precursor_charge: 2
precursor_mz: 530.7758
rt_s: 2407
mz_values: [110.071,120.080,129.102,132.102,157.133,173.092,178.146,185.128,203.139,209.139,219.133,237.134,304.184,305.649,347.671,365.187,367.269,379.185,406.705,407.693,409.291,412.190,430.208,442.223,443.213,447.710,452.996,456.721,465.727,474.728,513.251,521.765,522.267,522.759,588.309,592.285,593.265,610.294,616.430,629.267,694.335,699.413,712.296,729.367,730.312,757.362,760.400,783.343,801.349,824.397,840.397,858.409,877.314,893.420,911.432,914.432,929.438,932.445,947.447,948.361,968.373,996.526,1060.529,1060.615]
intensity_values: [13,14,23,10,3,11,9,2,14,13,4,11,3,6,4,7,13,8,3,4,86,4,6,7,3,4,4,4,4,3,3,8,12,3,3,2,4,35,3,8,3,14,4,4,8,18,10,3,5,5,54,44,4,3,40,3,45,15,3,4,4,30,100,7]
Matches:
1. KSQEHFTAL (secure, 99%)
PTMs: none; Explained intensity: 44%; Cleavages seen: 6 of 8; From protein: Inositol polyphosphate-5-phosphatase A (INPP5A, Q14642); Residues: 96-104; Taxon: Homo sapiens; Neutral mass: 1059.537 Da
Explained peaks:
ion	m/z
imm H	110.071
imm F	120.080
y1	132.102
internal-TA	173.092
y2-H2O	185.128
y2	203.139
y3	304.184
b5++	305.649
b6++	379.185
prec-H2O++	521.765
y5	588.309
b5-H2O	592.285
b5-NH3	593.265
b5	610.294
a6	729.367
b6	757.362
b7-H2O	840.397
b7	858.409
b8-H2O	911.432
y8-H2O	914.432
b8	929.438
y8	932.445

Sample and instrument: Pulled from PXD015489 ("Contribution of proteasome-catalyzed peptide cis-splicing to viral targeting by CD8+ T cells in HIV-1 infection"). The sample was prepared from Homo sapiens. The study asks whether proteasome-catalyzed peptide cis-splicing generates HLA class I-bound HIV-1 epitopes on infected cells. HLA-I peptides were immunoprecipitated from HIV-1-infected and uninfected human cell lines (C8166 T cells and CD4.221 single HLA allele transfectants) and sequenced de novo by LC-MS/MS to find spliced viral peptides. Experimental condition: strain: CD4.221 HLA-C*03:03 transfectant; material: B cell line cells; treatment: HIV-1 NL4-3 infection; extract: HLA class I-bound peptides (W6/32 immunoprecipitation). Protease treatment was omitted before the peptides were measured. Data were collected on Orbitrap Fusion Lumos.